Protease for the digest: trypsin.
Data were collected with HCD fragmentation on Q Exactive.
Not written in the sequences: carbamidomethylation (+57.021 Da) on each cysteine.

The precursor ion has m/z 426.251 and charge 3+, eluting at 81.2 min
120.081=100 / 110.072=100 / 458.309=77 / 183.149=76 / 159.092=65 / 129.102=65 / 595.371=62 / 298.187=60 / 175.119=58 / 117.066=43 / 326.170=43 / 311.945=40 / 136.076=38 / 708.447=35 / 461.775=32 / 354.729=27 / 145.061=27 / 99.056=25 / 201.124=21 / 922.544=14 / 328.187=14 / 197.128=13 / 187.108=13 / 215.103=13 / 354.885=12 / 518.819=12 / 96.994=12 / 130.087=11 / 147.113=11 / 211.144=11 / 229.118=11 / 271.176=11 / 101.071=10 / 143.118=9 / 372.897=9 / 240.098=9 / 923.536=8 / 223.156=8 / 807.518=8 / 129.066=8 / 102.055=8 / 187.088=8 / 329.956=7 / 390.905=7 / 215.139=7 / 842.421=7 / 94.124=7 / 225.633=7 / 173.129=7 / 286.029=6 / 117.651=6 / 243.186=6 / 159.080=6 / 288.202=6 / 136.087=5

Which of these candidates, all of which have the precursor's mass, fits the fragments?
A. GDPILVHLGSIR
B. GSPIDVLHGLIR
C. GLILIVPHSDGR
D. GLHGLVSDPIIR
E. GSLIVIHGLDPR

GSPIDVLHGLIR, candidate B.

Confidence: almost certain
Fragment matches:
  110.072 immonium H
  458.309 y4
  183.149 internal PI-CO
  595.371 y5
  298.187 y5++
  175.119 y1
  117.066 a2
  326.170 internal PID
  708.447 y6
  461.775 y8++
  354.729 y6++
  145.061 b2
  201.124 internal ID-CO
  922.544 y8
  328.187 internal IDV
  187.108 internal DV-CO
  215.103 internal DV
  211.144 internal PI
  229.118 internal ID
  271.176 y2-NH3
  807.518 y7
  288.202 y2